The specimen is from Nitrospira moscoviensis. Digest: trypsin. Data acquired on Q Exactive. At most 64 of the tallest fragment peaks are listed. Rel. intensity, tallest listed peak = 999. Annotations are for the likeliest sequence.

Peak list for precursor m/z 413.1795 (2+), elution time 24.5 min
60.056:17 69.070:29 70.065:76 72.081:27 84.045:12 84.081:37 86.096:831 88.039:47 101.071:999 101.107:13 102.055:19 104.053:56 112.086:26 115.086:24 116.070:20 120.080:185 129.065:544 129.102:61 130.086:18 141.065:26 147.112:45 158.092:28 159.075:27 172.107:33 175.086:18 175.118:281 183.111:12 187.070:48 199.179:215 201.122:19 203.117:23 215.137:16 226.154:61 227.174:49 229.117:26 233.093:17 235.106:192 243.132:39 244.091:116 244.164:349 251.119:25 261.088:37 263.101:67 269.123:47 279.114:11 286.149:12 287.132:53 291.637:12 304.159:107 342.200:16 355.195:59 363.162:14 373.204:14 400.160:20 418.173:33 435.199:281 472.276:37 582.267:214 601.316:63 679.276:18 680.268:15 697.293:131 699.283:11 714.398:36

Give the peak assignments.
175.118 (y1 +R), 304.159 (y2 +E), 435.199 (y3 +M), 582.267 (y4 +F), 291.637 (y4^2+), 697.293 (y5 +D), 129.065 (b2 +GA), 244.091 (b3 +D), 158.092 (y1-NH3), 286.149 (y2-H2O), 287.132 (y2-NH3), 418.173 (y3-NH3), 680.268 (y5-NH3), 101.071 (a2), 159.075 (internal AD-CO), 187.070 (internal AD), 233.093 (internal ME-CO), 235.106 (internal DF-CO), 251.119 (internal FM-CO), 261.088 (internal ME), 263.101 (internal DF), 279.114 (internal FM), 84.045 (Imm-E-H2O), 88.039 (Imm-D), 102.055 (Imm-E), 104.053 (Imm-M), 112.086 (Imm-R-NH3), 120.080 (Imm-F)

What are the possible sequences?
GADFMER
Est. probability: 0.99

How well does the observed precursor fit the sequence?
Taking 413.1816 as the calculated m/z, the error equals -5.1 ppm.

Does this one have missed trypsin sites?
Missed cleavages: none.

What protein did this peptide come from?
NADH-quinone oxidoreductase subunit C (nuoC, A0A0K2G6P8), residues 105 to 111.